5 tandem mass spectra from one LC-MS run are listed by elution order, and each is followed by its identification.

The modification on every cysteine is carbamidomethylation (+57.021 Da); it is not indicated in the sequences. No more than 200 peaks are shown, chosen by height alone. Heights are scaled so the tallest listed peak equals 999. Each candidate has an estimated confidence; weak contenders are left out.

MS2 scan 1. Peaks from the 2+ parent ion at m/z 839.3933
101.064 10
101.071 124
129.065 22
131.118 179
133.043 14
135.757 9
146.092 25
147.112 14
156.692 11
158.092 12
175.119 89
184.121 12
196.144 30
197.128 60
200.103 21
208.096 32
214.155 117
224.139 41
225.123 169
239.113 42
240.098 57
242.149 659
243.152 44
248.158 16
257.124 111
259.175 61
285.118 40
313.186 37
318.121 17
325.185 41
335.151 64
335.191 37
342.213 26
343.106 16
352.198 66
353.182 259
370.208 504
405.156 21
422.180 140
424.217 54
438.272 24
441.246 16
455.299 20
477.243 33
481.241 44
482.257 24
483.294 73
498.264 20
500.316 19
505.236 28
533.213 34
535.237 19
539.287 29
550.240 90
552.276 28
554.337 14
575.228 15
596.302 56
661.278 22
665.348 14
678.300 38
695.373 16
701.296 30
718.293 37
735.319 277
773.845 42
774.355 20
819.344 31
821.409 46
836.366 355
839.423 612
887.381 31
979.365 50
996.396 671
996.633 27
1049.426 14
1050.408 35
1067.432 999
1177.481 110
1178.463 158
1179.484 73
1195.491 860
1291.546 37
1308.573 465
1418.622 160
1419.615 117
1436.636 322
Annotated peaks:
m/z 175.119: y1
m/z 335.151: y2
m/z 422.180: y3
m/z 550.240: y4
m/z 678.300: y5
m/z 735.319: y6
m/z 836.366: y7
m/z 996.396: y8
m/z 1067.432: y9
m/z 1195.491: y10
m/z 1308.573: y11
m/z 1436.636: y12
m/z 242.149: b2
m/z 370.208: b3
m/z 483.294: b4
m/z 158.092: y1-NH3
m/z 318.121: y2-NH3
m/z 405.156: y3-NH3
m/z 533.213: y4-NH3
m/z 718.293: y6-NH3
m/z 819.344: y7-NH3
m/z 979.365: y8-NH3
m/z 1049.426: y9-H2O
m/z 1050.408: y9-NH3
m/z 1177.481: y10-H2O
m/z 1178.463: y10-NH3
m/z 1291.546: y11-NH3
m/z 1418.622: y12-H2O
m/z 773.845: y13-H2O^2+
m/z 224.139: b2-H2O
m/z 225.123: b2-NH3
m/z 352.198: b3-H2O
m/z 353.182: b3-NH3
m/z 214.155: a2
m/z 342.213: a3
m/z 455.299: a4
m/z 200.103: int(QA)
m/z 257.124: int(QQ)
m/z 313.186: int(LQA)
m/z 441.246: int(QLQA)
m/z 498.264: int(QQLQ)
m/z 101.071: imm. Q
m/z 133.043: imm. C(cam)
m/z 243.152: b2 13C
m/z 1419.615: y12-H2O 13C
Candidates, best first:
1) LQQLQACTGQQSCR	near certain

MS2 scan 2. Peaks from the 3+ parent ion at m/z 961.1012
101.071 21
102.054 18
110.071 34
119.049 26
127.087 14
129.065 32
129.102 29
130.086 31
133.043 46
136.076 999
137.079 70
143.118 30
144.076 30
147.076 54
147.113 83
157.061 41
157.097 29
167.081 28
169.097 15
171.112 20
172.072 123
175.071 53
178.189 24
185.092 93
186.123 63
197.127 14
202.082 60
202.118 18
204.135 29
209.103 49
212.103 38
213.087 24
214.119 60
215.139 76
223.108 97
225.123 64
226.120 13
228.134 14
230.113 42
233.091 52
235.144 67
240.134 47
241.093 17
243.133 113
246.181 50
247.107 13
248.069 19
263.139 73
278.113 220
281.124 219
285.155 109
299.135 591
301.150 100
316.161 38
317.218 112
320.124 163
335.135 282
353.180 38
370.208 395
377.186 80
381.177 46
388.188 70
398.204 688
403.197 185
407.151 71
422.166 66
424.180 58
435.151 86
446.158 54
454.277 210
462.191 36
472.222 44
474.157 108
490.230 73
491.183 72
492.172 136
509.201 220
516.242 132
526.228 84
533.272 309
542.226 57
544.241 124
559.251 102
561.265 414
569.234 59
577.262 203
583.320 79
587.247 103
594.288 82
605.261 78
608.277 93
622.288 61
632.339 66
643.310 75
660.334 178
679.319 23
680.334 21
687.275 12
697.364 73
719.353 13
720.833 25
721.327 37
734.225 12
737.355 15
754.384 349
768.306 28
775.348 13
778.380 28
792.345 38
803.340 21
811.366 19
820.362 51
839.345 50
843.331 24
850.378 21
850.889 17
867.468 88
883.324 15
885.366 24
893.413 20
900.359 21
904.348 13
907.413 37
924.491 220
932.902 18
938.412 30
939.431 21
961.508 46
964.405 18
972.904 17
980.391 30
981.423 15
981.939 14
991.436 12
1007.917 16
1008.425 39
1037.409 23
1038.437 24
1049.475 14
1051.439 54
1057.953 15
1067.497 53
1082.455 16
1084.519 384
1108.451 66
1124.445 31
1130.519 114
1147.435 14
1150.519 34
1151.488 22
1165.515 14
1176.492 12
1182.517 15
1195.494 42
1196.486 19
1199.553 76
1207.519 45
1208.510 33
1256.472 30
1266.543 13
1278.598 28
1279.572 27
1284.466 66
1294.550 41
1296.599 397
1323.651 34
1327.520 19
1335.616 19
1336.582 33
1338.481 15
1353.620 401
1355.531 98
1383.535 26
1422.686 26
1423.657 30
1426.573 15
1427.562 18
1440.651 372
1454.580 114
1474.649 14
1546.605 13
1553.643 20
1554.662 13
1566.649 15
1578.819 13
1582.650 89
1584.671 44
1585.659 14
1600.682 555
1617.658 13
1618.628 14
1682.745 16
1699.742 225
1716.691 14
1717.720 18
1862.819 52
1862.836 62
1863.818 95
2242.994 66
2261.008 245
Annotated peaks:
m/z 147.113: y1
m/z 246.181: y2
m/z 317.218: y3
m/z 454.277: y4
m/z 583.320: y5
m/z 697.364: y6
m/z 754.384: y7
m/z 867.468: y8
m/z 924.491: y9
m/z 1084.519: y10
m/z 1199.553: y11
m/z 1296.599: y12
m/z 1353.620: y13
m/z 1440.651: y14
m/z 720.833: y14^2+
m/z 1600.682: y15
m/z 1699.742: y16
m/z 850.378: y16^2+
m/z 1862.819: y17
m/z 1130.519: y21^2+
m/z 175.071: b2
m/z 509.201: b5
m/z 622.288: b6
m/z 1682.745: b16
m/z 129.102: y1-H2O
m/z 130.086: y1-NH3
m/z 680.334: y6-NH3
m/z 737.355: y7-NH3
m/z 1067.497: y10-NH3
m/z 1182.517: y11-NH3
m/z 1278.598: y12-H2O
m/z 1279.572: y12-NH3
m/z 1335.616: y13-H2O
m/z 2242.994: y21-NH3
m/z 157.061: b2-H2O
m/z 320.124: b3-H2O
m/z 435.151: b4-NH3
m/z 491.183: b5-H2O
m/z 492.172: b5-NH3
m/z 605.261: b6-NH3
m/z 1165.515: b11-NH3
m/z 147.076: a2
m/z 594.288: a6
m/z 143.118: int(GL-CO)
m/z 144.076: int(NG-CO)
m/z 157.097: int(PS-CO)
m/z 167.081: int(PS-H2O)
m/z 171.112: int(GL)
m/z 172.072: int(NG)
m/z 185.092: int(PS)
m/z 186.123: int(NV-CO)
m/z 202.082: int(SN)
m/z 209.103: int(HA)
m/z 213.087: int(PD)
m/z 214.119: int(NV)
m/z 228.134: int(GLG)
m/z 235.144: int(VY-CO)
m/z 248.069: int(CS)
m/z 263.139: int(VY)
m/z 278.113: int(YN)
m/z 281.124: int(PSN-H2O)
m/z 285.155: int(NGL)
m/z 299.135: int(PSN)
m/z 301.150: int(SNV)
m/z 335.135: int(YNG)
m/z 398.204: int(PSNV)
m/z 422.166: int(SYNG)
m/z 561.265: int(PSNVY)
m/z 660.334: int(PSNVYV)
m/z 102.054: imm. E
m/z 110.071: imm. H
m/z 133.043: imm. C(cam)
m/z 136.076: imm. Y
m/z 137.079: imm. Y 13C
m/z 1863.818: y17 13C
Candidates, best first:
1) SSYNGLPSNVYVCSGPDCGLGNEHAVK	near certain

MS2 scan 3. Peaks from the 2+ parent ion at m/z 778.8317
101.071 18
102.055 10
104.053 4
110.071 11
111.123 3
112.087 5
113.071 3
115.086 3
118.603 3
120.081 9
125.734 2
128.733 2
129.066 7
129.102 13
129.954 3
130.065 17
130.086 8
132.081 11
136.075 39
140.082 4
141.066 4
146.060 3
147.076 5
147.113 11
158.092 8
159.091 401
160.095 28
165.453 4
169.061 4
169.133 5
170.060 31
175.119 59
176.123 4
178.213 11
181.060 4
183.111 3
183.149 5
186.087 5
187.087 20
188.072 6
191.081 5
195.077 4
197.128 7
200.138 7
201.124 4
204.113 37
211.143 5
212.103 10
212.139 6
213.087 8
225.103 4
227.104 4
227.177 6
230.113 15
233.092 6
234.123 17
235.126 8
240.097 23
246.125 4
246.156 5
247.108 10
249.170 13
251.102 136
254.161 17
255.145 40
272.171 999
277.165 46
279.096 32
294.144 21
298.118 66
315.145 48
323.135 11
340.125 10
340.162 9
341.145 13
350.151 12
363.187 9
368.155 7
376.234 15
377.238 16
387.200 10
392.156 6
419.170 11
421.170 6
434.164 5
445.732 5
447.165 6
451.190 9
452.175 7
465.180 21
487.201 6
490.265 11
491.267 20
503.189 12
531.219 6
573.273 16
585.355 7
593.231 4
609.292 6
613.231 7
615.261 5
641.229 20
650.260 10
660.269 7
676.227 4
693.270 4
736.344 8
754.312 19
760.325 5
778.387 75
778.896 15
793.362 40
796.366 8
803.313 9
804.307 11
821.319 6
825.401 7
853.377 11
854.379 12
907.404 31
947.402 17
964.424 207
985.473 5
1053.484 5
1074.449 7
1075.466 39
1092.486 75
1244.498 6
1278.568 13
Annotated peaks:
m/z 175.119: y1
m/z 272.171: y2
m/z 387.200: y3
m/z 573.273: y4
m/z 736.344: y5
m/z 793.362: y6
m/z 907.404: y7
m/z 964.424: y8
m/z 1092.486: y9
m/z 1278.568: y10
m/z 279.096: b2
m/z 465.180: b3
m/z 593.231: b4
m/z 650.260: b5
m/z 821.319: b7
m/z 158.092: y1-NH3
m/z 254.161: y2-H2O
m/z 255.145: y2-NH3
m/z 947.402: y8-NH3
m/z 1075.466: y9-NH3
m/z 447.165: b3-H2O
m/z 803.313: b7-H2O
m/z 251.102: a2
m/z 186.087: int(QG)
m/z 213.087: int(DP)
m/z 315.145: int(WQ)
m/z 350.151: int(YW)
m/z 392.156: int(GNGY)
m/z 101.071: imm. Q
m/z 112.087: imm. R-NH3
m/z 136.075: imm. Y
m/z 159.091: imm. W
m/z 160.095: imm. W 13C
m/z 176.123: y1 13C
Candidates, best first:
1) DYWQGNGYWDPR	near certain

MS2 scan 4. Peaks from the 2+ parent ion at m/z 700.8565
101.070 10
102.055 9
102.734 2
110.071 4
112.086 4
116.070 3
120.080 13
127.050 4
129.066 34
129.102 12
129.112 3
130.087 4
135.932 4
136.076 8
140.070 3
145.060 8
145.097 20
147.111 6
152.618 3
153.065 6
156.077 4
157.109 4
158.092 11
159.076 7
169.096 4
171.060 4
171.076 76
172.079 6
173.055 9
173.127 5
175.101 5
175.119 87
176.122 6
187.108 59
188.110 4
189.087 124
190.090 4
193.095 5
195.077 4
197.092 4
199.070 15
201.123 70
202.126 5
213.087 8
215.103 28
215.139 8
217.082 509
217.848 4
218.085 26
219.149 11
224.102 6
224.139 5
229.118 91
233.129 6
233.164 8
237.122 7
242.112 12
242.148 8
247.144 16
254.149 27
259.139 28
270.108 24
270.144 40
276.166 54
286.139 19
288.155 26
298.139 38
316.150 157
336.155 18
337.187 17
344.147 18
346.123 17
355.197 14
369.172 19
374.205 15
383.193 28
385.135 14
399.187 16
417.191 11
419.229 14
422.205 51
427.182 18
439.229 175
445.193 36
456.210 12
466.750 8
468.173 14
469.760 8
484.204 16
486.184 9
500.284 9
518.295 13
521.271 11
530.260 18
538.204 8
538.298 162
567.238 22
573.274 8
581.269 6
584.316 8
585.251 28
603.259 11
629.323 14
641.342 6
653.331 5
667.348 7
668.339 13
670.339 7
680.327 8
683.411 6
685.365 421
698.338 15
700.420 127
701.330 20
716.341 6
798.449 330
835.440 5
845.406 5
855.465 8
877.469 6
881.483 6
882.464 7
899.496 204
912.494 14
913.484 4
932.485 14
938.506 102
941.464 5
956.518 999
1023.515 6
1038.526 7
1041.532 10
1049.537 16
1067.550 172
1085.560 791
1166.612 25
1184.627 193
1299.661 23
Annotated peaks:
m/z 175.119: y1
m/z 276.166: y2
m/z 439.229: y3
m/z 538.298: y4
m/z 685.365: y5
m/z 798.449: y6
m/z 899.496: y7
m/z 956.518: y8
m/z 1085.560: y9
m/z 1184.627: y10
m/z 1299.661: y11
m/z 217.082: b2
m/z 316.150: b3
m/z 445.193: b4
m/z 603.259: b6
m/z 716.341: b7
m/z 157.109: y1-H2O
m/z 158.092: y1-NH3
m/z 259.139: y2-NH3
m/z 422.205: y3-NH3
m/z 521.271: y4-NH3
m/z 667.348: y5-H2O
m/z 668.339: y5-NH3
m/z 881.483: y7-H2O
m/z 882.464: y7-NH3
m/z 938.506: y8-H2O
m/z 469.760: y8-H2O^2+
m/z 1067.550: y9-H2O
m/z 1166.612: y10-H2O
m/z 199.070: b2-H2O
m/z 298.139: b3-H2O
m/z 427.182: b4-H2O
m/z 484.204: b5-H2O
m/z 585.251: b6-H2O
m/z 698.338: b7-H2O
m/z 845.406: b8-H2O
m/z 189.087: a2
m/z 288.155: a3
m/z 159.076: int(GT)
m/z 187.108: int(DV-CO)
m/z 201.123: int(VE-CO)
m/z 215.103: int(DV)
m/z 215.139: int(TL)
m/z 219.149: int(FV-CO)
m/z 229.118: int(VE)
m/z 247.144: int(FV)
m/z 286.139: int(VEG)
m/z 344.147: int(DVE)
m/z 419.229: int(GTLF)
m/z 102.055: imm. E
m/z 112.086: imm. R-NH3
m/z 120.080: imm. F
m/z 129.112: imm. R
m/z 136.076: imm. Y
m/z 176.122: y1 13C
m/z 188.110: int(DV-CO) 13C
m/z 190.090: a2 13C
m/z 202.126: int(VE-CO) 13C
m/z 218.085: b2 13C
Candidates, best first:
1) TDVEGTLFVYTR	near certain

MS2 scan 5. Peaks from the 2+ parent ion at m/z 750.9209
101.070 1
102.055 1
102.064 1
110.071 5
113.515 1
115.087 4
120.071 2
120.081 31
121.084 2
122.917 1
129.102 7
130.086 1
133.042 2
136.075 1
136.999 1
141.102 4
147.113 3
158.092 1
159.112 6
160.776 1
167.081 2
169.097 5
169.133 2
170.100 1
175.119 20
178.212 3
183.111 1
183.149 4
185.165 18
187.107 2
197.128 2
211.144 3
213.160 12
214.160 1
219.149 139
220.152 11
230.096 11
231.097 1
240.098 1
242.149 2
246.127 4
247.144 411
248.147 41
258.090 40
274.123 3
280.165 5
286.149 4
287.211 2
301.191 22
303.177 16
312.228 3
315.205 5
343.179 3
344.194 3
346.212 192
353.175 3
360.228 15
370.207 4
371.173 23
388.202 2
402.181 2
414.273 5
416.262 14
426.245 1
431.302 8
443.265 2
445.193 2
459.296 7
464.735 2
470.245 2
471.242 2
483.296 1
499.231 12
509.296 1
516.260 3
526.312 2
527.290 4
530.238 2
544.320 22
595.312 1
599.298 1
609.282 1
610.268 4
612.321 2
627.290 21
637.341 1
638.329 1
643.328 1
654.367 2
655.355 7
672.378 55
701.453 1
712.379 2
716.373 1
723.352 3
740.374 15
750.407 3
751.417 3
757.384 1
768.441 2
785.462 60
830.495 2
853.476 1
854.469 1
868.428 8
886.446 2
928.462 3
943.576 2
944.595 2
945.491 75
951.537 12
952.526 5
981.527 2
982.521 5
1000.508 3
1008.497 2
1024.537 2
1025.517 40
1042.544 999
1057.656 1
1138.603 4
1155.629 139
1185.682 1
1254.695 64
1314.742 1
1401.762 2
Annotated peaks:
m/z 175.119: y1
m/z 303.177: y2
m/z 416.262: y3
m/z 544.320: y4
m/z 672.378: y5
m/z 785.462: y6
m/z 945.491: y7
m/z 1042.544: y8
m/z 1155.629: y9
m/z 1254.695: y10
m/z 1401.762: y11
m/z 247.144: b2
m/z 346.212: b3
m/z 459.296: b4
m/z 716.373: b6
m/z 158.092: y1-NH3
m/z 286.149: y2-NH3
m/z 526.312: y4-H2O
m/z 527.290: y4-NH3
m/z 655.355: y5-NH3
m/z 768.441: y6-NH3
m/z 928.462: y7-NH3
m/z 464.735: y7-NH3^2+
m/z 1025.517: y8-NH3
m/z 1138.603: y9-NH3
m/z 219.149: a2
m/z 431.302: a4
m/z 183.149: int(LP-CO)
m/z 185.165: int(VL-CO)
m/z 211.144: int(LP)
m/z 213.160: int(VL)
m/z 230.096: int(PC-CO)
m/z 242.149: int(IQ)
m/z 246.127: int(CI-CO)
m/z 258.090: int(PC)
m/z 274.123: int(CI)
m/z 360.228: int(FVL)
m/z 370.207: int(IQQ)
m/z 371.173: int(LPC)
m/z 402.181: int(CIQ)
m/z 470.245: int(VLPC)
m/z 499.231: int(PCIQ)
m/z 530.238: int(CIQQ)
m/z 627.290: int(PCIQQ)
m/z 740.374: int(PCIQQI)
m/z 101.070: imm. Q
m/z 120.081: imm. F
m/z 133.042: imm. C(cam)
m/z 121.084: imm. F 13C
m/z 220.152: a2 13C
m/z 231.097: int(PC-CO) 13C
m/z 248.147: b2 13C
Candidates, best first:
1) VFVLPCIQQIQR	near certain

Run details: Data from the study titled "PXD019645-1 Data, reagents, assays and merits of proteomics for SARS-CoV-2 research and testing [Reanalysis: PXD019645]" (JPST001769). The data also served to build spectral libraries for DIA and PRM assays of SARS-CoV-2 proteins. The proteins were cleaved with trypsin. The instrument used was Orbitrap Fusion Lumos.